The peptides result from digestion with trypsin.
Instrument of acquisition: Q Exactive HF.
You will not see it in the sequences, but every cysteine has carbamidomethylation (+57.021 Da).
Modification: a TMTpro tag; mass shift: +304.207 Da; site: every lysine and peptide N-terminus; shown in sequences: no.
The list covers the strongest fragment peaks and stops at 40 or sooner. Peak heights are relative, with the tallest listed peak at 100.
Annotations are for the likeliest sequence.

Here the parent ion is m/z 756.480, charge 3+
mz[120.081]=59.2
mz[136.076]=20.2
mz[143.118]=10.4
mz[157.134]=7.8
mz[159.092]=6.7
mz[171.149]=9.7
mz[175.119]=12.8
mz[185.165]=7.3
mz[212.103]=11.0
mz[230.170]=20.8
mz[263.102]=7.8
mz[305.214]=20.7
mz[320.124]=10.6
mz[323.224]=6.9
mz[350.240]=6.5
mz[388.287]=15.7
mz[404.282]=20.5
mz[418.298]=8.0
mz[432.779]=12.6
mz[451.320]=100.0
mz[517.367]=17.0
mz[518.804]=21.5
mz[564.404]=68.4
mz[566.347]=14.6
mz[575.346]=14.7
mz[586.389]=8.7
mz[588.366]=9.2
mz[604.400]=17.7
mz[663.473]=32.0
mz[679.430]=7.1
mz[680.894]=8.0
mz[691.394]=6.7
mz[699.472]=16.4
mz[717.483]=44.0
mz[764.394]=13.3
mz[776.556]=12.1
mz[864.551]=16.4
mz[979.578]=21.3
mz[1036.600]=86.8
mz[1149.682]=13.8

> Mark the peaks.
y1 +K	451.32
y2 +L	564.40
y3 +V	663.47
y4 +L	776.56
b1 +V	404.28
b2 +L	517.37
b3 +S	604.40
b4 +L	717.48
b5 +F	864.55
b6 +D	979.58
b7 +G	1036.60
b8 +I	1149.68
b3-H2O	586.39
b4-H2O	699.47
int FD	263.10
int FDG	320.12
F immonium	120.08
tag ion	305.21

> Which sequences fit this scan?
- VLSLFDGIATGLLVLK: 99%

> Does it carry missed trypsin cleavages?
No.